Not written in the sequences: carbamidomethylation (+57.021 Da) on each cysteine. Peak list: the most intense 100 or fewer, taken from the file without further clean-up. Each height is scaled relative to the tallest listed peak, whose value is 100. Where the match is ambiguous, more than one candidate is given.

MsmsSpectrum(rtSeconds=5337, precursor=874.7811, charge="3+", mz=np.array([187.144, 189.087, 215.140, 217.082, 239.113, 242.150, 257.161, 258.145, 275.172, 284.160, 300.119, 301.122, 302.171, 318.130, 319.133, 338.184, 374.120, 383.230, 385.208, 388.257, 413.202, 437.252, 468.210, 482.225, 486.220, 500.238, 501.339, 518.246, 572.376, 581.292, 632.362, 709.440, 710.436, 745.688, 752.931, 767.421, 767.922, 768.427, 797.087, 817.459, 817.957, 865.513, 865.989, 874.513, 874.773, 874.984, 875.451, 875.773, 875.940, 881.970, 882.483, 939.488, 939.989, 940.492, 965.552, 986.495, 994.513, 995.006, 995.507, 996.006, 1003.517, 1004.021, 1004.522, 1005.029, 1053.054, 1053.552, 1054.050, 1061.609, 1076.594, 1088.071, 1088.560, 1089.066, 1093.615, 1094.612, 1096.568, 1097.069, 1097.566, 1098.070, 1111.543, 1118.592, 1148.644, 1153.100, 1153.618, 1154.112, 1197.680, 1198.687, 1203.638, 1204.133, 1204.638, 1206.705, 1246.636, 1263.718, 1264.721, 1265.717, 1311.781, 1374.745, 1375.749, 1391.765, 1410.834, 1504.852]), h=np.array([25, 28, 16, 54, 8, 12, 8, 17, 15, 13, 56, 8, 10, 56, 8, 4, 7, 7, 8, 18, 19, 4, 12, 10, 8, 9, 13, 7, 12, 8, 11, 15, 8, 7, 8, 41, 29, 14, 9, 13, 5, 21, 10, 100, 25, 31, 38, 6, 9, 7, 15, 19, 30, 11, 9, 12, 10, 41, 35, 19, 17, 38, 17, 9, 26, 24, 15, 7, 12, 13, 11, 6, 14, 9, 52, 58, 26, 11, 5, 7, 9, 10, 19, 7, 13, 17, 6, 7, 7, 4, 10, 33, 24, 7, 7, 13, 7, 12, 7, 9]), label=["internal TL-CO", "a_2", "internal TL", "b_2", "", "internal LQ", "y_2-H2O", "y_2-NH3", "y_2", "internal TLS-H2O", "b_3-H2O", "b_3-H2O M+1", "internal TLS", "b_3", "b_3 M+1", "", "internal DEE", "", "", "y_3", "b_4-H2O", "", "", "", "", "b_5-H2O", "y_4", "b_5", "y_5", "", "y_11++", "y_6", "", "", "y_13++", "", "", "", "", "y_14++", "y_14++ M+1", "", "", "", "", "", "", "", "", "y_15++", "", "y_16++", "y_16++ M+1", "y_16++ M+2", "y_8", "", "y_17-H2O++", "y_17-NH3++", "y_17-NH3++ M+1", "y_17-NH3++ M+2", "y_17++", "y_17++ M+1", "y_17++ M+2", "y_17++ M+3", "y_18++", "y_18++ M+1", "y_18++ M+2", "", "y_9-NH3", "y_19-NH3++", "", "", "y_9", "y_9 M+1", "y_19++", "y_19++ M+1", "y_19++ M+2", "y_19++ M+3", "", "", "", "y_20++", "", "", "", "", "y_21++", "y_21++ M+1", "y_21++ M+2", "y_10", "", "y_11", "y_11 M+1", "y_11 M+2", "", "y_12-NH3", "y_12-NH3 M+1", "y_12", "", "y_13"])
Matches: {"SETLSVQDEELQGLQQQHALLQK": "99%"}
Mods: none
Mass error: -3.1 ppm
Cleavages seen: 19 of 22
Source protein: Uncharacterized protein (NEMVEDRAFT_v1g202784, A7RVK8)
Protein positions: 301-323
Order not shown by the fragments: S1-E2, Q22-K23

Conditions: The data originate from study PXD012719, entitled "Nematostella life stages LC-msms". The sample comes from Nematostella vectensis. Protein digestion was performed with trypsin. Which instrument and fragmentation? Q Exactive and HCD.